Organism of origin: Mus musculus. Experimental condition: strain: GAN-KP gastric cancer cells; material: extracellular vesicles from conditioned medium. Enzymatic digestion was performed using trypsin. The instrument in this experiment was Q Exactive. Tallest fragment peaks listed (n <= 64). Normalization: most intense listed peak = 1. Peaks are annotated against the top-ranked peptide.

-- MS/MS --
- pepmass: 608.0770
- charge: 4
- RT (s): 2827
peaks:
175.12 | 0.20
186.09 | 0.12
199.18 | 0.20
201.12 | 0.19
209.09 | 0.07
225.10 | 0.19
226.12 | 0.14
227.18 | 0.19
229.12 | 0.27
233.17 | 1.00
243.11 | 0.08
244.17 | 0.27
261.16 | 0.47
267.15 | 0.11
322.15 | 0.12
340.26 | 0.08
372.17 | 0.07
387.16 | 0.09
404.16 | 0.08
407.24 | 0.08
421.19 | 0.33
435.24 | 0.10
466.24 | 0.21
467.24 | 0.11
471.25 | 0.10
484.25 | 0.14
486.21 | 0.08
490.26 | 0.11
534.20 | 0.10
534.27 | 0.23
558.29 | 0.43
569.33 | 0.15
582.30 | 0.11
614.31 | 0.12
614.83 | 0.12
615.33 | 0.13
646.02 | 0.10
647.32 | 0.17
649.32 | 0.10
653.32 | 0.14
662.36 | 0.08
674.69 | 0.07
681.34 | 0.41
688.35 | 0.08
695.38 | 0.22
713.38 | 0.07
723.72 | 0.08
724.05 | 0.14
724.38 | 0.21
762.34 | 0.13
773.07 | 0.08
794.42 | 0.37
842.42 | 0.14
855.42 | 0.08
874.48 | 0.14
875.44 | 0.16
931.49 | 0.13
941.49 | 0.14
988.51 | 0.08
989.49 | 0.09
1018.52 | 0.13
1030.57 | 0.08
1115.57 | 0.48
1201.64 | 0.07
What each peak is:
233.17	a(2)
1115.57	y(9)
261.16	b(2)
558.29	y(9)(2+)
681.34	y(5)
794.42	y(6)
421.19	y(3)
229.12	internal VE
534.27	y(4)
466.24	y(7)(2+)
724.38	b(18)(3+) 13C2
201.12	internal VE-28
225.10	internal SH
724.05	b(18)(3+) 13C
931.49	y(7)
615.33	y(10)(2+) 13C
1018.52	y(8)
614.31	b(5)-18
614.83	y(10)(2+)
322.15	internal PSH
582.30	internal PSHLF
435.24	internal LPSH
723.72	b(18)(3+)
404.16	y(3)-17
486.21	internal FSHN
1201.64	b(10)
674.69	y(17)(3+)
372.17	internal FSH
Leading candidate: LFFSHNKVEVLPSHLFLC(+57.02)NK (very strong, 99%)
Modified residues: carbamidomethylation on C18; Error: +2.6 ppm; Matched intensity: 59%; Measured neutral mass: 2428.279 Da